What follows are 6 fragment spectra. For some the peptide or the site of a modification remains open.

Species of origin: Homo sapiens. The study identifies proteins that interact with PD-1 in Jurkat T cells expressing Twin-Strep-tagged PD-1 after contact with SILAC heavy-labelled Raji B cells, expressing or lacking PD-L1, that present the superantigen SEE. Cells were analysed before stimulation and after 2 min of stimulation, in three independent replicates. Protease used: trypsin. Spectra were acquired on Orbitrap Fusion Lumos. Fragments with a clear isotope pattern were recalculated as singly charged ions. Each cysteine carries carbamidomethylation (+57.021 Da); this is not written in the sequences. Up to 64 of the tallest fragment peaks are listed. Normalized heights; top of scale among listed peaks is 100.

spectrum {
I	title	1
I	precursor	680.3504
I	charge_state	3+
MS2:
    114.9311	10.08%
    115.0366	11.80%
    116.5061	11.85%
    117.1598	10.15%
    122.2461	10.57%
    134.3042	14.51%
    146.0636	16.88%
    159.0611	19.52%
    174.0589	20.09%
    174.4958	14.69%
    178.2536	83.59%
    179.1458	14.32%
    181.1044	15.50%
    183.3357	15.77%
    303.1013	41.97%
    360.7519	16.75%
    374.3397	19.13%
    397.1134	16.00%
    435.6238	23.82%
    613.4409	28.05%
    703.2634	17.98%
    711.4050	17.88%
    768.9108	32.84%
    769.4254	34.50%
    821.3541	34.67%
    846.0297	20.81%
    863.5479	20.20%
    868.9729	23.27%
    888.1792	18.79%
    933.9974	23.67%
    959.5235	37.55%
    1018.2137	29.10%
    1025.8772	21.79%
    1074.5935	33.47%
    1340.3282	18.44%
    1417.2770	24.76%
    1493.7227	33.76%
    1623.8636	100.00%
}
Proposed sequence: [Acetyl]-MELSDANLQTLTEYLKK
Reliability: 90%
Alternative assignments: nothing close
Precursor mass error: +0.1 ppm
Intensity explained: 26%
Protein's organism: Homo sapiens
Ions assigned: 1623.8636 [y14] | 303.1013 [b2] | 768.9108 [y13(2+)] | 868.9729 [y15(2+)] | 174.0589 [b1] | 711.4050 [y12(2+)] | 146.0636 [a1]

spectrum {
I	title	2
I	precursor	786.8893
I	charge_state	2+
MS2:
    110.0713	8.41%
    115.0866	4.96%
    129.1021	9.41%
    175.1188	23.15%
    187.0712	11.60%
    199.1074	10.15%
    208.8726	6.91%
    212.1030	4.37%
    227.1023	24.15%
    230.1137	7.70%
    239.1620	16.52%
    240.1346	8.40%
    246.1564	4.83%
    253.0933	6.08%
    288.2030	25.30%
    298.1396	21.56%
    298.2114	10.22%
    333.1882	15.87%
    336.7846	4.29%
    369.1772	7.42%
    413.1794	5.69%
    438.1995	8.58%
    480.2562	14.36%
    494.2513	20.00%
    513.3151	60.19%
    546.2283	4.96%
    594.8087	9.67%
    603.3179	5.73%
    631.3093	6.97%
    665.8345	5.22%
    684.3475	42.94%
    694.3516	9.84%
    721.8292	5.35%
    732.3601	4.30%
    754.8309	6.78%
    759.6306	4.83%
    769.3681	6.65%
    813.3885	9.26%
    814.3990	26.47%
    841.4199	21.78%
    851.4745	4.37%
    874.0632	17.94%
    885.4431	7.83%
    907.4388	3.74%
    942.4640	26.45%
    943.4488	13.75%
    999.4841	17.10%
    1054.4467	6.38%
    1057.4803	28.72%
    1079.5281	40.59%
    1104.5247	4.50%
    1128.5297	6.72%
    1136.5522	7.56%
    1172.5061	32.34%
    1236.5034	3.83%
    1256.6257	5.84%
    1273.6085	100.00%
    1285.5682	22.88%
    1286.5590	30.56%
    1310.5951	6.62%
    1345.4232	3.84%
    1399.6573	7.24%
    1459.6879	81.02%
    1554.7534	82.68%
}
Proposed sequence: unknown

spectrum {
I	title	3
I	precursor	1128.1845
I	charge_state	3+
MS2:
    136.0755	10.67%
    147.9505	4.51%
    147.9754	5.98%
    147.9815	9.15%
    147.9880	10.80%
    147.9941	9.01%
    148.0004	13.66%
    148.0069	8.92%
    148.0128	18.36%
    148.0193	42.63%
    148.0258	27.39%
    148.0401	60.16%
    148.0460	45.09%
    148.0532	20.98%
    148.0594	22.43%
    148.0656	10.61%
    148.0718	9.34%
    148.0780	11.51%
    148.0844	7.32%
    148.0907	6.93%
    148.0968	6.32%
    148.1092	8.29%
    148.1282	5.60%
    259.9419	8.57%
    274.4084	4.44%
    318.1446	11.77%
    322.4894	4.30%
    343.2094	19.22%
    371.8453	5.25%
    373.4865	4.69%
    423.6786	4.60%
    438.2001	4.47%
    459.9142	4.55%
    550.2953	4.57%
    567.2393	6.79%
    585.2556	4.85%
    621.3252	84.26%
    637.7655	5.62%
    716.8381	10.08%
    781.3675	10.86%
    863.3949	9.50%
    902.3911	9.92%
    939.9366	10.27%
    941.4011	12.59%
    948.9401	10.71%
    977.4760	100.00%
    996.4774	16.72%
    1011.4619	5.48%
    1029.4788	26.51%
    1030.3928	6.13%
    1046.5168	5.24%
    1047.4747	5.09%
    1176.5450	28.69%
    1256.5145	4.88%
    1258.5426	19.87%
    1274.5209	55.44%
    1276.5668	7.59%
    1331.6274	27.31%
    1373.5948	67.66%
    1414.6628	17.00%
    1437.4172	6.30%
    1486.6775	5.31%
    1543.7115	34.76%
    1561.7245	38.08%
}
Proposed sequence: TPEPPVPCVPEQTEYATIVFPS[Phospho]GMGTSSPAR
Reliability: 40%
Alternative assignments: TPEPPVPCVPEQTEYATIVFPSGMGTSS[Phospho]PAR (prob. 25%); TPEPPVPCVPEQTEYATIVFPSGMGT[Phospho]SSPAR (prob. 10%); TPEPPVPCVPEQTEYATIVFPSGMGTS[Phospho]SPAR (prob. 5%); another sequence or form (prob. 20%)
Positional isomers that this scan does not fully resolve.
Protein's organism: Homo sapiens
Ions assigned under the best match: 977.4760 [b9] | 621.3252 [b6] | 1373.5948 [y13] | 1274.5209 [y12] | 1561.7245 [b14] | 1543.7115 [b14-18] | 1176.5450 [y12-98] | 1331.6274 [b12] | 1029.4788 [y11-98] | 343.2094 [y3] | 1414.6628 [b13-18] | 136.0755 [Y immonium] | 863.3949 [y9] | 1030.3928 [y10] | 637.7655 [y12(2+)] | 1486.6775 [y14] | 1256.5145 [y12-18] | 585.2556 [int. PEQTE]

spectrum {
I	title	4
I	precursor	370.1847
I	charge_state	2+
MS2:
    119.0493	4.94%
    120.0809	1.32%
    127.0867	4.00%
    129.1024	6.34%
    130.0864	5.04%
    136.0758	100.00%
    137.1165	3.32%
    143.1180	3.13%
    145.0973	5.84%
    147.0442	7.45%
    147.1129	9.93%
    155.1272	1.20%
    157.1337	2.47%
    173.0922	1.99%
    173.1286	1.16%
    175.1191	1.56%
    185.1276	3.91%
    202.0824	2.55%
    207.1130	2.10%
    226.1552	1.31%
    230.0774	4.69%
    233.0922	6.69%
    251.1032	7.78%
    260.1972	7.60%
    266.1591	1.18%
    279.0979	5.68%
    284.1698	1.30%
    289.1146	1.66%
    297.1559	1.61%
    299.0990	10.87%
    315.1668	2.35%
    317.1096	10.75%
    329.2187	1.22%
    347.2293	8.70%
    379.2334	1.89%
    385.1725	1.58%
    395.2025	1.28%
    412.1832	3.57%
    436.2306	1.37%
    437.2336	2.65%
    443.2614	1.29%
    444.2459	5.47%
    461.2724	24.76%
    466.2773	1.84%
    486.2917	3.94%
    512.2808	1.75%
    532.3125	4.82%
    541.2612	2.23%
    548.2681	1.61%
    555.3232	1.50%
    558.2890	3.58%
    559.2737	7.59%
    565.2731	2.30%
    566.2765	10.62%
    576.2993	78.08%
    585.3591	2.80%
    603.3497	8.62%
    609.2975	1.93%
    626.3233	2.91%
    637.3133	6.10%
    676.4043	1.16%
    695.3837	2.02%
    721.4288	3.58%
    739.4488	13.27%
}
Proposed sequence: unassigned

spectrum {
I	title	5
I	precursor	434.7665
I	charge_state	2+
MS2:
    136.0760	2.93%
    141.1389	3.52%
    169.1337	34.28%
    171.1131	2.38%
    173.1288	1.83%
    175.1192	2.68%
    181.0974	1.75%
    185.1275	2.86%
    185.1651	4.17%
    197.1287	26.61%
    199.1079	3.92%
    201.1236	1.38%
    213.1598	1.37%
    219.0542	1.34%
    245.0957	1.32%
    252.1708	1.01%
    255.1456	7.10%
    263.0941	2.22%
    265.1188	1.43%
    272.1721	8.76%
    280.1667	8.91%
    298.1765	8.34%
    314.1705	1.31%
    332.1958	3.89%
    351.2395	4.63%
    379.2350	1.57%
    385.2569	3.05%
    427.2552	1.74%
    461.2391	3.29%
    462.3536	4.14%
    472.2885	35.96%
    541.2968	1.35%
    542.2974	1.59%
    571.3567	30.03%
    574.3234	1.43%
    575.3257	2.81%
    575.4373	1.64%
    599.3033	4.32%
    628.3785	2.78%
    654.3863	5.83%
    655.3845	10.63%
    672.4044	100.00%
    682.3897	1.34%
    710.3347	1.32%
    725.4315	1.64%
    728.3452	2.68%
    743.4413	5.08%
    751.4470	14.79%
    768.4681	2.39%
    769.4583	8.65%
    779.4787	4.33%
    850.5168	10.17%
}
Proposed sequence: LSPVISPR
Reliability: 65%
Alternative assignments: another sequence or form (prob. 35%)
Ions assigned: 472.2885 [y4] | 571.3567 [y5] | 280.1667 [b3-18] | 272.1721 [y2] | 298.1765 [b3] | 255.1456 [y2-17] | 175.1192 [y1] | 173.1288 [a2] | 379.2350 [b4-18] | 201.1236 [b2]

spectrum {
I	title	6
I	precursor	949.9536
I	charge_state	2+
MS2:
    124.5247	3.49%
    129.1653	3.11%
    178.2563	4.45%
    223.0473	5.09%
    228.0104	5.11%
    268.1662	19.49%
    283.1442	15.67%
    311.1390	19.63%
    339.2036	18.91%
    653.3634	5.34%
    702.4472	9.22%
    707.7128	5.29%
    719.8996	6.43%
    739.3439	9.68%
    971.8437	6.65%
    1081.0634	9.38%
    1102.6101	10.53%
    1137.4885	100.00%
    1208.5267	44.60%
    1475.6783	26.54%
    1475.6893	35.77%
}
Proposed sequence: QHGTCPKGWLYFNYK
Reliability: 35%
Alternative assignments: another sequence or form (prob. 65%)
Ions assigned: 1475.6893 [b12]